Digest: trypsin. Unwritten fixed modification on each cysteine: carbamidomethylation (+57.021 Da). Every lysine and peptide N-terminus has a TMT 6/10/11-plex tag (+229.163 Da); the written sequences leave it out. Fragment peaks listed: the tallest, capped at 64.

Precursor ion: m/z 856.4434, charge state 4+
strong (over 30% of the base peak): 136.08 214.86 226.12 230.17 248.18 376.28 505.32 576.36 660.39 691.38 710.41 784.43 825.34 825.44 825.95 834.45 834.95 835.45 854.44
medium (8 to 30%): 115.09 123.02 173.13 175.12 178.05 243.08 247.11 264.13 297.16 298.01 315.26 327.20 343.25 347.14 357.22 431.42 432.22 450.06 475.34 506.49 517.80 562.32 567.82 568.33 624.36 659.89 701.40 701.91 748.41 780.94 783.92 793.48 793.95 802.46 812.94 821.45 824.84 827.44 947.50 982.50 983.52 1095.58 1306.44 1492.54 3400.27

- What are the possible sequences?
  #1 GAPRPLPDTLATM(+15.99)TPQAYNSIQYDAEK: 0.99

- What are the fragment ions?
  {"Y immonium": 136.08, "whole tag": 230.17, "int(PQA)": 297.16, "y1": 376.28, "y2": 505.32, "b9++": 567.82, "b9++ isotope": 568.33, "y3": 576.36, "b10++": 624.36, "b11++": 659.89, "b11++ isotope": 660.39, "y4": 691.38, "b12-H2O++": 701.40, "b12-H2O++ isotope": 701.91, "b12++": 710.41, "b13++": 783.92, "b14-H2O++": 825.44, "b14-H2O++ isotope": 825.95, "b14++": 834.45, "b14++ isotope": 834.95, "b14++ 2nd isotope": 835.45, "y5": 854.44, "y6": 982.50, "y7": 1095.58}